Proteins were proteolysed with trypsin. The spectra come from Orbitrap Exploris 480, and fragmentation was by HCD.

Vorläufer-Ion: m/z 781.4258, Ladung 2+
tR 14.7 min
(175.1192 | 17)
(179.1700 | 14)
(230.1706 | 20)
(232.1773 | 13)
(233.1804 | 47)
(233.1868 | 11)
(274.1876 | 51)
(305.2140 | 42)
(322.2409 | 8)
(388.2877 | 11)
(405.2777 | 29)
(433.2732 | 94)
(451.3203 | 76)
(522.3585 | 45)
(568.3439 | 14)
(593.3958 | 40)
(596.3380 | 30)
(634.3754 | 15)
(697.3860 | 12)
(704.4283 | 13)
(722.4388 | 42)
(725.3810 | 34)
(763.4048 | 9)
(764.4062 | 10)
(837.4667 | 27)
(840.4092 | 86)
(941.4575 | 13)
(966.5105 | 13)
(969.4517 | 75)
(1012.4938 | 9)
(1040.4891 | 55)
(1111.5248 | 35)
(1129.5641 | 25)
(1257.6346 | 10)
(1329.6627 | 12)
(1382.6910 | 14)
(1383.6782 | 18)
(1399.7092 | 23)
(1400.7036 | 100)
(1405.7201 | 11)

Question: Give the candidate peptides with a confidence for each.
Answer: (tmtpro)-QYEDEAAK(tmtpro), 0.99

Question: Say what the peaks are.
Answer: 451.32 is y1, 522.36 is y2, 593.40 is y3, 722.44 is y4, 837.47 is y5, 966.51 is y6, 1129.56 is y7, 433.27 is b1, 596.34 is b2, 725.38 is b3, 840.41 is b4, 969.45 is b5, 1040.49 is b6, 1111.52 is b7, 704.43 is y4-H2O, 405.28 is a1, 568.34 is a2, 697.39 is a3, 941.46 is a5, 1012.49 is a6, 305.21 is whole tag